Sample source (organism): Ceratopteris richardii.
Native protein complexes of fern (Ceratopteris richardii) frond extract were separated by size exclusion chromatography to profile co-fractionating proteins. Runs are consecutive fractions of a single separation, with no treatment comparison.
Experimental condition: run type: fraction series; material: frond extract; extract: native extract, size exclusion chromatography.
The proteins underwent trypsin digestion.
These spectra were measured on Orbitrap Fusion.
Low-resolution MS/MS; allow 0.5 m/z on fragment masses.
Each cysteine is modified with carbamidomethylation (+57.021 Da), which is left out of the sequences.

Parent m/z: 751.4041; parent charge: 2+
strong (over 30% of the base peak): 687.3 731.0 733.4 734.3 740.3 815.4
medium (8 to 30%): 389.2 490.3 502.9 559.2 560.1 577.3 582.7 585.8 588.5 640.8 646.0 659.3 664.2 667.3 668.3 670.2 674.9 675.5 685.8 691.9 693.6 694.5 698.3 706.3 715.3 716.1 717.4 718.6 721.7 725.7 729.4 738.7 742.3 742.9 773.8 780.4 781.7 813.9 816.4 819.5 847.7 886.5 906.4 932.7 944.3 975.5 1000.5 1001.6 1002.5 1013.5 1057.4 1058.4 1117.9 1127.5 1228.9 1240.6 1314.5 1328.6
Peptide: FLIAGGGAPEVEVSR (99%)
Calculated monoisotopic mass: 1500.7936 Da; Mass error: +0.0 ppm; Share of listed intensity explained: 25%; Neutral mass: 1500.794 Da; Order not fixed by the main ion series: F1-A4, P9-V11, E12-V13, S14-R15
Assignments:
y4 490.3
b6 559.2
a8 659.3
b8 687.3
precursor-H2O 2+ 742.3
y7 815.4
y7 isotope 816.4
y8 886.5
y10 1000.5
y11 1057.4
b13 1240.6